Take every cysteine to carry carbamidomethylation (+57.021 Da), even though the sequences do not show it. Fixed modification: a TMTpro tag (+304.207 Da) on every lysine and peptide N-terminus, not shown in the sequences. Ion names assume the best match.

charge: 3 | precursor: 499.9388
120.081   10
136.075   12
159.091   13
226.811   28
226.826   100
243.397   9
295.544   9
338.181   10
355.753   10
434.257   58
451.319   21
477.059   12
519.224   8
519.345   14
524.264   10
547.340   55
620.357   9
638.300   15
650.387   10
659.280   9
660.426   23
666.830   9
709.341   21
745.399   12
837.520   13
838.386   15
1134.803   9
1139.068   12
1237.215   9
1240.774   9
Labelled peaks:
y2 338.181
y3 524.264
y4 638.300
y5 709.341
y6 838.386
b1 434.257
b2 547.340
b3 660.426
a2 519.345
imm Y 136.075
imm W 159.091
Peptide call: ELLEANWYR [99%]
PTMs: only the fixed ones
Error: -0.2 ppm
Backbone bonds with an ion: 7 of 8
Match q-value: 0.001
Neutral mass: 1496.795 Da

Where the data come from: The sample was digested using trypsin. Data acquired on Orbitrap Fusion Lumos.